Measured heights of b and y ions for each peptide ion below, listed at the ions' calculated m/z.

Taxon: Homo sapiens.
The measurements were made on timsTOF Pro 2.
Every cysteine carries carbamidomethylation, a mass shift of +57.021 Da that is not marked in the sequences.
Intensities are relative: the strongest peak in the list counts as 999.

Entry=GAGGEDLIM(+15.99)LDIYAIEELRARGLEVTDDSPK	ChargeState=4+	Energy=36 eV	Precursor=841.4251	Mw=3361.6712
#1 244.166 (rel. int. 320) <y2>
#2 372.151 (rel. int. 879) <b5>
#3 381.187 (rel. int. 611) <y7^2>
#4 446.225 (rel. int. 619) <y4>
#5 487.178 (rel. int. 522) <b6>
#6 600.262 (rel. int. 477) <b7>
#7 713.346 (rel. int. 500) <b8>
#8 860.382 (rel. int. 320) <b9>
#9 890.410 (rel. int. 410) <y8>
#10 907.966 (rel. int. 67) <y16^2>
#11 1000.026 (rel. int. 686) <y18^2>
#12 1003.494 (rel. int. 999) <y9>
#13 1081.558 (rel. int. 142) <y19^2>
#14 1201.577 (rel. int. 775) <b12>
#15 1301.663 (rel. int. 626) <b24^2>
#16 1401.721 (rel. int. 485) <b26^2>

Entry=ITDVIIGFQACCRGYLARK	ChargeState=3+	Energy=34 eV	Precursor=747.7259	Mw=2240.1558
#1 330.166 (rel. int. 218) <b3>
#2 429.234 (rel. int. 999) <b4>
#3 432.264 (rel. int. 183) <y7^2>
#4 487.335 (rel. int. 147) <y4>
#5 512.279 (rel. int. 237) <y8^2>
#6 542.318 (rel. int. 496) <b5>
#7 592.295 (rel. int. 97) <y9^2>
#8 627.813 (rel. int. 178) <y10^2>
#9 655.403 (rel. int. 93) <b6>
#10 691.843 (rel. int. 159) <y11^2>
#11 712.424 (rel. int. 156) <b7>
#12 765.377 (rel. int. 120) <y12^2>
#13 793.888 (rel. int. 400) <y13^2>
#14 850.430 (rel. int. 701) <y14^2>
#15 906.972 (rel. int. 462) <y15^2>
#16 956.506 (rel. int. 152) <y16^2>
#17 987.551 (rel. int. 134) <b9>
#18 1014.019 (rel. int. 329) <y17^2>
#19 1064.543 (rel. int. 161) <y18^2>

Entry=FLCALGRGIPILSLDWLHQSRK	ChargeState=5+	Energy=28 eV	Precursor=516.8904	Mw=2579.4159
#1 261.160 (rel. int. 222) <b2>
#2 384.727 (rel. int. 266) <y6^2>
#3 390.246 (rel. int. 283) <y3>
#4 421.190 (rel. int. 251) <b3>
#5 438.231 (rel. int. 394) <b8^2>
#6 477.767 (rel. int. 359) <y7^2>
#7 492.228 (rel. int. 272) <b4>
#8 494.773 (rel. int. 330) <b9^2>
#9 518.305 (rel. int. 374) <y4>
#10 535.281 (rel. int. 432) <y8^2>
#11 543.300 (rel. int. 540) <b10^2>
#12 635.339 (rel. int. 999) <y10^2>
#13 655.363 (rel. int. 508) <y5>
#14 656.384 (rel. int. 99) <b12^2>
#15 662.333 (rel. int. 295) <b6>
#16 691.881 (rel. int. 324) <y11^2>
#17 768.448 (rel. int. 333) <y6>
#18 875.456 (rel. int. 134) <b8>
#19 954.527 (rel. int. 120) <y7>
#20 988.540 (rel. int. 383) <b9>
#21 988.563 (rel. int. 266) <y17^2>
#22 1069.554 (rel. int. 187) <y8>
#23 1198.677 (rel. int. 205) <b11>

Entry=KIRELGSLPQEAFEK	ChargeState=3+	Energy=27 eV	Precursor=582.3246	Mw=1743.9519
#1 349.221 (rel. int. 259) <b6^2>
#2 392.737 (rel. int. 179) <b7^2>
#3 423.224 (rel. int. 111) <y3>
#4 424.711 (rel. int. 999) <y7^2>
#5 449.279 (rel. int. 518) <b8^2>
#6 481.253 (rel. int. 196) <y8^2>
#7 494.261 (rel. int. 112) <y4>
#8 497.806 (rel. int. 206) <b9^2>
#9 553.280 (rel. int. 254) <y10^2>
#10 623.304 (rel. int. 189) <y5>
#11 626.356 (rel. int. 244) <b11^2>
#12 640.414 (rel. int. 157) <b5>
#13 661.875 (rel. int. 169) <b12^2>
#14 674.343 (rel. int. 174) <y12^2>
#15 697.436 (rel. int. 94) <b6>
#16 735.409 (rel. int. 176) <b13^2>
#17 751.362 (rel. int. 191) <y6>
#18 752.394 (rel. int. 75) <y13^2>
#19 784.468 (rel. int. 160) <b7>
#20 808.936 (rel. int. 326) <y14^2>
#21 848.415 (rel. int. 436) <y7>
#22 897.552 (rel. int. 326) <b8>
#23 1048.531 (rel. int. 89) <y9>

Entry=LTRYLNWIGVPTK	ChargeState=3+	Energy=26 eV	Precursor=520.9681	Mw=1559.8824
#1 345.213 (rel. int. 479) <y3>
#2 444.282 (rel. int. 278) <y4>
#3 501.303 (rel. int. 233) <y5>
#4 614.387 (rel. int. 45) <y6>
#5 647.388 (rel. int. 385) <b5>
#6 761.430 (rel. int. 999) <b6>
#7 947.510 (rel. int. 220) <b7>
#8 1060.594 (rel. int. 211) <b8>

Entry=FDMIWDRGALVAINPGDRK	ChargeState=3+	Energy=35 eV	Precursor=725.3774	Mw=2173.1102
#1 263.103 (rel. int. 324) <b2>
#2 286.661 (rel. int. 495) <y5^2>
#3 303.214 (rel. int. 412) <y2>
#4 343.683 (rel. int. 622) <y6^2>
#5 394.143 (rel. int. 666) <b3>
#6 435.743 (rel. int. 451) <y8^2>
#7 475.262 (rel. int. 618) <y4>
#8 485.277 (rel. int. 723) <y9^2>
#9 572.315 (rel. int. 758) <y5>
#10 603.292 (rel. int. 228) <b10^2>
#11 652.826 (rel. int. 548) <b11^2>
#12 683.899 (rel. int. 368) <y13^2>
#13 686.358 (rel. int. 876) <y6>
#14 688.345 (rel. int. 372) <b12^2>
#15 693.307 (rel. int. 250) <b5>
#16 741.413 (rel. int. 705) <y14^2>
#17 799.442 (rel. int. 197) <y7>
#18 834.452 (rel. int. 350) <y15^2>
#19 850.435 (rel. int. 285) <b15^2>
#20 870.479 (rel. int. 999) <y8>
#21 890.995 (rel. int. 324) <y16^2>
#22 956.515 (rel. int. 377) <y17^2>
#23 964.435 (rel. int. 399) <b7>
#24 969.548 (rel. int. 583) <y9>
#25 1014.028 (rel. int. 416) <y18^2>
#26 1014.510 (rel. int. 280) <b18^2>
#27 1082.632 (rel. int. 320) <y10>
#28 1092.493 (rel. int. 302) <b9>
#29 1205.577 (rel. int. 372) <b10>
#30 1304.646 (rel. int. 44) <b11>
#31 1375.683 (rel. int. 311) <b12>
#32 1488.767 (rel. int. 320) <b13>
#33 1602.810 (rel. int. 219) <b14>

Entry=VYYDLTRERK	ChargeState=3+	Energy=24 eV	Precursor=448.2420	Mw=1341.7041
#1 263.139 (rel. int. 143) <b2>
#2 303.214 (rel. int. 180) <y2>
#3 401.748 (rel. int. 239) <y6^2>
#4 432.257 (rel. int. 204) <y3>
#5 540.793 (rel. int. 999) <y8^2>
#6 598.807 (rel. int. 193) <b9^2>
#7 622.325 (rel. int. 598) <y9^2>
#8 917.516 (rel. int. 218) <y7>

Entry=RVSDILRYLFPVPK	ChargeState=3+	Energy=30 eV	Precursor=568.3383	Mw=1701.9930
#1 244.166 (rel. int. 780) <y2>
#2 440.287 (rel. int. 240) <y4>
#3 458.236 (rel. int. 325) <b4>
#4 502.288 (rel. int. 212) <b8^2>
#5 558.830 (rel. int. 599) <b9^2>
#6 571.320 (rel. int. 267) <b5>
#7 623.390 (rel. int. 383) <y10^2>
#8 632.364 (rel. int. 999) <b10^2>
#9 680.890 (rel. int. 489) <b11^2>
#10 680.903 (rel. int. 243) <y11^2>
#11 684.404 (rel. int. 164) <b6>
#12 700.439 (rel. int. 315) <y6>
#13 730.425 (rel. int. 914) <b12^2>

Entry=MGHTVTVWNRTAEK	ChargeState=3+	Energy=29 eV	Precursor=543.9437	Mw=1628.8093
#1 326.128 (rel. int. 290) <b3>
#2 427.176 (rel. int. 459) <b4>
#3 452.735 (rel. int. 718) <y7^2>
#4 502.270 (rel. int. 661) <y8^2>
#5 552.793 (rel. int. 87) <y9^2>
#6 591.795 (rel. int. 640) <b10^2>
#7 602.328 (rel. int. 234) <y10^2>
#8 627.292 (rel. int. 208) <b6>
#9 642.319 (rel. int. 411) <b11^2>
#10 652.852 (rel. int. 999) <y11^2>
#11 677.838 (rel. int. 376) <b12^2>
#12 718.384 (rel. int. 320) <y6>
#13 721.381 (rel. int. 593) <y12^2>
#14 726.360 (rel. int. 368) <b7>
#15 742.359 (rel. int. 411) <b13^2>
#16 749.892 (rel. int. 463) <y13^2>
#17 904.464 (rel. int. 138) <y7>
#18 1003.532 (rel. int. 264) <y8>
#19 1104.580 (rel. int. 164) <y9>
#20 1304.696 (rel. int. 234) <y11>

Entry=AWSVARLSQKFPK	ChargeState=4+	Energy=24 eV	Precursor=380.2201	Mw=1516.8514
#1 244.166 (rel. int. 145) <y2>
#2 345.156 (rel. int. 491) <b3>
#3 391.234 (rel. int. 184) <y3>
#4 519.329 (rel. int. 285) <y4>
#5 537.825 (rel. int. 999) <y9^2>
#6 564.320 (rel. int. 346) <b10^2>
#7 587.359 (rel. int. 416) <y10^2>
#8 630.875 (rel. int. 346) <y11^2>
#9 647.388 (rel. int. 355) <y5>
#10 734.420 (rel. int. 223) <y6>

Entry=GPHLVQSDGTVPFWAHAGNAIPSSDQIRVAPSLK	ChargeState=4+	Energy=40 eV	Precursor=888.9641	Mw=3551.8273
#1 292.140 (rel. int. 569) <b3>
#2 504.293 (rel. int. 999) <b5>
#3 546.278 (rel. int. 455) <b11^2>
#4 632.352 (rel. int. 329) <b6>
#5 699.391 (rel. int. 734) <y13^2>
#6 761.378 (rel. int. 765) <b14^2>
#7 834.410 (rel. int. 70) <b8>
#8 891.432 (rel. int. 689) <b9>
#9 900.944 (rel. int. 607) <b17^2>
#10 981.032 (rel. int. 576) <y19^2>
#11 986.477 (rel. int. 929) <b19^2>
#12 992.480 (rel. int. 398) <b10>
#13 1021.995 (rel. int. 677) <b20^2>
#14 1078.537 (rel. int. 594) <b21^2>
#15 1109.590 (rel. int. 424) <y21^2>
#16 1213.690 (rel. int. 57) <y11>
#17 1335.669 (rel. int. 405) <b13>

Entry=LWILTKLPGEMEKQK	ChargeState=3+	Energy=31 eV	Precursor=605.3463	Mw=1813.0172
#1 275.171 (rel. int. 167) <y2>
#2 300.171 (rel. int. 439) <b2>
#3 396.700 (rel. int. 184) <y6^2>
#4 403.266 (rel. int. 257) <y3>
#5 413.255 (rel. int. 192) <b3>
#6 473.737 (rel. int. 164) <y8^2>
#7 526.339 (rel. int. 172) <b4>
#8 530.279 (rel. int. 345) <y9^2>
#9 532.309 (rel. int. 66) <y4>
#10 594.326 (rel. int. 215) <y10^2>
#11 627.386 (rel. int. 152) <b5>
#12 641.865 (rel. int. 144) <b11^2>
#13 644.850 (rel. int. 305) <y11^2>
#14 663.349 (rel. int. 119) <y5>
#15 701.392 (rel. int. 500) <y12^2>
#16 755.481 (rel. int. 118) <b6>
#17 757.934 (rel. int. 999) <y13^2>
#18 792.392 (rel. int. 43) <y6>
#19 834.463 (rel. int. 46) <b14^2>
#20 849.413 (rel. int. 80) <y7>
#21 850.974 (rel. int. 288) <y14^2>
#22 868.565 (rel. int. 134) <b7>
#23 946.466 (rel. int. 514) <y8>
#24 1059.550 (rel. int. 166) <y9>
#25 1187.645 (rel. int. 63) <y10>
#26 1401.777 (rel. int. 113) <y12>

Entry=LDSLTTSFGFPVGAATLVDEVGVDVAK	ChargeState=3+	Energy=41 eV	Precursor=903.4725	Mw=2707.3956
#1 218.150 (rel. int. 257) <y2>
#2 229.118 (rel. int. 172) <b2>
#3 316.150 (rel. int. 205) <b3>
#4 317.218 (rel. int. 299) <y3>
#5 429.234 (rel. int. 137) <b4>
#6 432.245 (rel. int. 273) <y4>
#7 530.282 (rel. int. 318) <b5>
#8 531.314 (rel. int. 363) <y5>
#9 572.316 (rel. int. 295) <y11^2>
#10 588.335 (rel. int. 686) <y6>
#11 622.840 (rel. int. 174) <y12^2>
#12 631.330 (rel. int. 269) <b6>
#13 687.404 (rel. int. 829) <y7>
#14 718.362 (rel. int. 134) <b7>
#15 771.922 (rel. int. 97) <y16^2>
#16 816.446 (rel. int. 323) <y8>
#17 820.449 (rel. int. 339) <y17^2>
#18 865.430 (rel. int. 155) <b8>
#19 893.983 (rel. int. 205) <y18^2>
#20 922.452 (rel. int. 360) <b9>
#21 922.494 (rel. int. 205) <y19^2>
#22 931.473 (rel. int. 888) <y9>
#23 996.028 (rel. int. 80) <y20^2>
#24 1030.542 (rel. int. 999) <y10>
#25 1069.520 (rel. int. 386) <b10>
#26 1090.068 (rel. int. 141) <y22^2>
#27 1140.592 (rel. int. 21) <y23^2>
#28 1143.626 (rel. int. 353) <y11>
#29 1166.573 (rel. int. 130) <b11>
#30 1244.673 (rel. int. 332) <y12>
#31 1265.641 (rel. int. 332) <b12>
#32 1315.710 (rel. int. 120) <y13>
#33 1322.663 (rel. int. 125) <b13>
#34 1386.747 (rel. int. 35) <y14>
#35 1393.700 (rel. int. 97) <b14>
#36 1443.769 (rel. int. 120) <y15>
#37 1464.737 (rel. int. 115) <b15>
#38 1639.890 (rel. int. 155) <y17>

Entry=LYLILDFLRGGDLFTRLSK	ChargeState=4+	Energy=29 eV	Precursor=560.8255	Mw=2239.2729
#1 277.155 (rel. int. 999) <b2>
#2 631.369 (rel. int. 991) <b11^2>
#3 745.424 (rel. int. 608) <b13^2>
#4 812.944 (rel. int. 491) <y14^2>
#5 869.482 (rel. int. 575) <b15^2>
#6 869.486 (rel. int. 708) <y15^2>
#7 926.028 (rel. int. 791) <y16^2>
#8 982.570 (rel. int. 791) <y17^2>
#9 1036.579 (rel. int. 375) <y9>